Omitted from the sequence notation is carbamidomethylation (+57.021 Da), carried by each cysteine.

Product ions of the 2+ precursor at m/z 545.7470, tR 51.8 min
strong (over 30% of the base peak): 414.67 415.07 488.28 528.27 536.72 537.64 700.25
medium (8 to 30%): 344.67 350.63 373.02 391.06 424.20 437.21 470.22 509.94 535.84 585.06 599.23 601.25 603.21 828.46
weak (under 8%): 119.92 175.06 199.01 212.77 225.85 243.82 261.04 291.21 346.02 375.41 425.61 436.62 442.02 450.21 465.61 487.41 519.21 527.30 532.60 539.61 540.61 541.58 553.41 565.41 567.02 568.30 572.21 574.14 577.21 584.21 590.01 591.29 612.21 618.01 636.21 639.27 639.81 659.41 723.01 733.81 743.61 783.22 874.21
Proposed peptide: ENFPDPTDR 98%
PTMs: none
Formula: C46H67N13O18
Calculated monoisotopic mass: 1089.4727 Da
Error: +6.2 ppm
Matched intensity: 35%
Bonds covered: 4 of 8
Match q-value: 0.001
Taxon: Desulfococcus multivorans
Order not shown by the fragments: E1-N2, P4-D5, P6-D8
Assigned peaks:
- 175.06: y1
- 350.63: y6(2+)
- 373.02: b3-H2O
- 391.06: y3 or b3
- 424.20: y7(2+)
- 470.22: y4-H2O or b4-H2O
- 488.28: y4
- 536.72: p-H2O(2+)
- 603.21: y5 or b5
- 700.25: y6
- 783.22: b7-H2O

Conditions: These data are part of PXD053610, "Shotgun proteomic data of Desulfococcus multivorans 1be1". The origin of the sample is Desulfococcus multivorans DSM 2059. Experimental condition: strain: 1be1 (DSM 2059); material: cells; extract: whole-cell lysate, tryptic digest (soluble proteins, shotgun). Proteins were subjected to digestion with trypsin. MS/MS acquired on Bruker Daltonics amaZon series. Fragment tolerance: 0.5 m/z.